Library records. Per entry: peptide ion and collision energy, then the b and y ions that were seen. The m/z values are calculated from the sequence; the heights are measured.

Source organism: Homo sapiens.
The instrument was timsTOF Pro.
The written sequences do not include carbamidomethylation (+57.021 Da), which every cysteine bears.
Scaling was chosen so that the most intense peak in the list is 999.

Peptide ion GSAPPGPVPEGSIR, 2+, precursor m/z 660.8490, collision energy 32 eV
216.098 633 (b3); 313.151 187 (b4); 410.203 428 (b5); 432.257 250 (y4); 467.225 366 (b6); 561.299 410 (y5); 658.352 999 (y6); 663.346 384 (b8);
757.420 357 (y7); 854.473 696 (y8); 911.495 624 (y9); 1008.547 731 (y10); 1105.600 366 (y11); 1146.579 375 (b13)

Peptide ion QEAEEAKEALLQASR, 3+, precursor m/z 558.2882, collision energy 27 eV
258.108 415 (b2); 333.188 315 (y3); 461.247 999 (y4); 508.298 369 (y9 2+); 543.817 292 (y10 2+); 574.331 645 (y5); 672.859 330 (y12 2+); 687.415 277 (y6);
708.378 184 (y13 2+); 758.452 407 (y7); 772.899 161 (y14 2+); 887.495 169 (y8); 1015.589 400 (y9)

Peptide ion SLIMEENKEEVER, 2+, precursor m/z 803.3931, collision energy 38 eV
304.162 797 (y2); 314.207 685 (b3); 403.230 842 (y3); 532.273 561 (y4); 574.291 752 (b5); 661.315 326 (y5); 703.333 999 (b6); 789.410 382 (y6);
903.453 505 (y7); 1032.496 674 (y8); 1074.514 920 (b9); 1161.538 101 (y9); 1203.556 101 (b10); 1292.579 314 (y10); 1405.663 326 (y11)

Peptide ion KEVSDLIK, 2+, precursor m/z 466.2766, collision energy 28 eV
260.197 649 (y2); 357.213 699 (b3); 444.245 966 (b4); 488.308 916 (y4); 672.356 866 (b6); 785.440 766 (b7); 803.451 999 (y7)

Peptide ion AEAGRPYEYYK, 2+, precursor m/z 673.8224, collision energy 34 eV
201.087 529 (b2); 310.176 658 (y2); 329.146 270 (b4); 473.239 223 (y3); 485.247 976 (b5); 602.282 235 (y4); 745.363 223 (b7); 765.345 576 (y5);
862.398 106 (y6); 874.405 458 (b8); 1037.469 564 (b9); 1075.521 999 (y8); 1146.558 494 (y9); 1200.532 670 (b10)

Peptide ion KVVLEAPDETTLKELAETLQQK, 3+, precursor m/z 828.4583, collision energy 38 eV
228.171 571 (b2); 275.171 604 (y2); 327.239 746 (b3); 403.230 692 (y3); 440.323 198 (b4); 569.366 241 (b5); 594.335 274 (y10 2+); 617.362 999 (y5);
640.403 626 (b6); 650.877 549 (y11 2+); 737.456 99 (b7); 746.404 209 (y6); 777.425 955 (b14 2+); 817.441 296 (y7); 869.485 99 (b16 2+); 922.486 812 (y16 2+);
930.525 626 (y8); 934.007 615 (b17 2+); 958.005 252 (y17 2+); 981.525 252 (b9); 1022.526 823 (y18 2+); 1059.568 417 (y9); 1079.068 604 (y19 2+); 1082.573 329 (b10);
1128.602 955 (y20 2+); 1169.131 494 (b21 2+); 1178.136 198 (y21 2+); 1183.620 384 (b11); 1187.663 351 (y10); 1296.705 340 (b12); 1300.747 285 (y11); 1401.795 505 (y12)

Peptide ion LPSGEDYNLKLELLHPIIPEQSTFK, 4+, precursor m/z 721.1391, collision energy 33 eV
580.322 739 (y10 2+); 610.320 301 (y5); 736.885 999 (b13 2+); 762.330 547 (b7); 836.415 862 (y7); 882.998 616 (y15 2+); 949.499 465 (y8); 967.025 630 (b17 2+);
1159.636 246 (y10)

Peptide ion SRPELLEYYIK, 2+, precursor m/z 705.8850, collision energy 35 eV
260.197 872 (y2); 423.260 400 (y3); 583.320 836 (b5); 586.324 745 (y4); 696.404 200 (b6); 825.446 563 (b7); 828.450 164 (y6); 988.510 164 (b8);
1151.573 999 (b9); 1167.630 472 (y9); 1264.657 363 (b10)

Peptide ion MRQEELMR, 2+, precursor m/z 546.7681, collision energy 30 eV
288.149 999 (b2); 419.243 569 (y3); 545.250 591 (b4); 548.286 505 (y4); 674.293 580 (b5); 677.329 107 (y5); 787.377 945 (b6); 805.387 666 (y6);
918.417 419 (b7)

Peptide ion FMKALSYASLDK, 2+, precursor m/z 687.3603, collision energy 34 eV
262.140 813 (y2); 375.224 999 (y3); 478.248 879 (b4); 678.364 546 (b6); 999.497 280 (b9); 1112.581 306 (b10); 1227.608 133 (b11)

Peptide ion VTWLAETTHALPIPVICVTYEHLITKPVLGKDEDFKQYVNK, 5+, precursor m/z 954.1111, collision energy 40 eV
387.203 486 (b3); 555.783 999 (b10 2+); 612.325 405 (b11 2+); 660.851 270 (b12 2+); 779.441 189 (y6); 954.515 243 (y16 2+); 1133.601 81 (b20 2+); 1223.642 261 (b11);
1320.695 243 (b12); 1383.229 189 (y23 2+)

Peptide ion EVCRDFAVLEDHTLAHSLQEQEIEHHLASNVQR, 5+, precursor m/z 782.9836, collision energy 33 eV
462.754 803 (y8 2+); 531.284 999 (y9 2+); 545.250 480 (b4); 595.805 617 (y10 2+); 603.321 313 (y5); 674.358 421 (y6); 787.442 460 (y7); 845.419 852 (y14 2+);
878.920 637 (b15 2+); 909.448 548 (y15 2+); 924.501 206 (y8); 965.990 392 (y16 2+); 977.451 235 (b8); 1009.506 431 (y17 2+); 1061.560 539 (y9); 1219.578 323 (b10);
1220.620 186 (y21 2+)

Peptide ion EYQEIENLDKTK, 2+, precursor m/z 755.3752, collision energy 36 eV
376.255 837 (y3); 550.214 999 (b4); 604.366 929 (y5); 718.409 743 (y6); 847.452 837 (y7); 960.536 465 (y8); 1089.579 674 (y9); 1363.638 465 (b11)

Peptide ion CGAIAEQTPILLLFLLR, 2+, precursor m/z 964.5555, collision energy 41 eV
288.203 305 (y2); 289.096 721 (b3); 401.287 486 (y3); 402.181 999 (b4); 473.218 805 (b5); 548.355 638 (y4); 602.260 680 (b6); 661.440 444 (y5);
730.319 652 (b7); 774.524 125 (y6); 831.367 527 (b8); 887.608 125 (y7); 1097.745 791 (y9); 1154.587 444 (b11); 1198.792 583 (y10); 1326.851 569 (y11);
1380.755 361 (b13); 1455.893 402 (y12); 1526.930 555 (y13); 1527.824 319 (b14); 1640.015 500 (y14)